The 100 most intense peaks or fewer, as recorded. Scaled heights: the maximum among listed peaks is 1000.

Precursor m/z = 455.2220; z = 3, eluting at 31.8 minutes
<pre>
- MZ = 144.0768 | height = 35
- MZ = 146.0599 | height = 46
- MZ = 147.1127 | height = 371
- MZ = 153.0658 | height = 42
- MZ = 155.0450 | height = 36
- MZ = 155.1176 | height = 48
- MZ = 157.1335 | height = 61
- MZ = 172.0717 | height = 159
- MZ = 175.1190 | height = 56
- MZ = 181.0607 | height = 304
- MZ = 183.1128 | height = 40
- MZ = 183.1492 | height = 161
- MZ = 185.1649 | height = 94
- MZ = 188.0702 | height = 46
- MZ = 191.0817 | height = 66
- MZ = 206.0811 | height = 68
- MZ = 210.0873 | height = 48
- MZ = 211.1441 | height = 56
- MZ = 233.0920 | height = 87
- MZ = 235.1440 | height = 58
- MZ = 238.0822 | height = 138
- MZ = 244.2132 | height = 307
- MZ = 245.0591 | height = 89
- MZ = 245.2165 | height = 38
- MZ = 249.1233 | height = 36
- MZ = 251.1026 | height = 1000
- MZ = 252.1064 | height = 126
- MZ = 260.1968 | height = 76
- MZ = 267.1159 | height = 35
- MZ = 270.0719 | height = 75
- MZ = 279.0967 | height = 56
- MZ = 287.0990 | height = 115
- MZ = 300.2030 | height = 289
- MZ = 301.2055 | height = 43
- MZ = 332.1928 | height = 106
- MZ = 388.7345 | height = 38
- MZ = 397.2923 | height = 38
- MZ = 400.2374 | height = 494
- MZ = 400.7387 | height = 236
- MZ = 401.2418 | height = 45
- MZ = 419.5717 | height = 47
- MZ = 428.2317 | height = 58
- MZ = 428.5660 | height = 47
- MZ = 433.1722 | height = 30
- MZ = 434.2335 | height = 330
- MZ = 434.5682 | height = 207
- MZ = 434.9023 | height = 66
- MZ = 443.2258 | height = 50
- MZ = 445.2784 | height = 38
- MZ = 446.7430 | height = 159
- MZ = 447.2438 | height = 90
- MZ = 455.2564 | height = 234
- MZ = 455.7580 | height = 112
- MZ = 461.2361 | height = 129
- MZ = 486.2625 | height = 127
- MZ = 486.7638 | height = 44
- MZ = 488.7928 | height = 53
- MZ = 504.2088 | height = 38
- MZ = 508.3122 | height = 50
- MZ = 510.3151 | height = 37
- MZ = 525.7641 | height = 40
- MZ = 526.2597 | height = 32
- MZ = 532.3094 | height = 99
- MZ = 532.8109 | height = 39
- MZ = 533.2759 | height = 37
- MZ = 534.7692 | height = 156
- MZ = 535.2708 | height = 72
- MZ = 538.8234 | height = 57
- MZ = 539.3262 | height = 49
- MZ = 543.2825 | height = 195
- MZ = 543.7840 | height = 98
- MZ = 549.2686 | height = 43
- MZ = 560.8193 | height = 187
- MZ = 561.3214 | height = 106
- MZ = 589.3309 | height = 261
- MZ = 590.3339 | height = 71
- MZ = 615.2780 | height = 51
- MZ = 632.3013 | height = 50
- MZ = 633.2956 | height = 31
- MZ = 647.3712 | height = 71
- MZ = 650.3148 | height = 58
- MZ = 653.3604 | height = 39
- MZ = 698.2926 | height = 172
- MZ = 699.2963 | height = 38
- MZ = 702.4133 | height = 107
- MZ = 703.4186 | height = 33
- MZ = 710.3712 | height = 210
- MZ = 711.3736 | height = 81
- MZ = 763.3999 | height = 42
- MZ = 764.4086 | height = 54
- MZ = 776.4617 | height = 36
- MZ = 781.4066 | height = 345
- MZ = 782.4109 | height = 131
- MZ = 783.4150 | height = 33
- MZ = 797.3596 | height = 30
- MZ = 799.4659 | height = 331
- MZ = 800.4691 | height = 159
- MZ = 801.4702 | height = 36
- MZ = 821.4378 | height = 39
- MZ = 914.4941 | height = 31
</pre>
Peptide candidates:
1. DYNGDPIKEGGAK - high, 99%
PTMs: none
Chemical formula: C58H90N16O22
Cleavages seen: 9 of 12
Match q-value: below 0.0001
Organism: Entamoeba histolytica
Order not fixed by the main ion series: D1-Y2, G10-A12
Fragment annotation: y1 (147.1127), a2 (251.1026), a2 isotope (252.1064), b2 (279.0967), int. NGD (287.0990), y4 (332.1928), y8²⁺ (400.2374), y8²⁺ isotope (400.7387), y8²⁺ 2nd isotope (401.2418), y5-H2O (443.2258), y5 (461.2361), y10²⁺ (486.2625), y10²⁺ isotope (486.7638), y11-NH3²⁺ (534.7692), y11-NH3²⁺ isotope (535.2708), y11²⁺ (543.2825), y11²⁺ isotope (543.7840), y6 (589.3309), y6 isotope (590.3339), y7 (702.4133), y7 isotope (703.4186), y8 (799.4659), y8 isotope (800.4691), y8 2nd isotope (801.4702), y9 (914.4941)

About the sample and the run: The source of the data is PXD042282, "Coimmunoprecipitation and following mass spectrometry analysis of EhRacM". Material from Entamoeba histolytica HM-1:IMSS was analysed. The protease used was trypsin. Analysis was carried out on Orbitrap Fusion Lumos.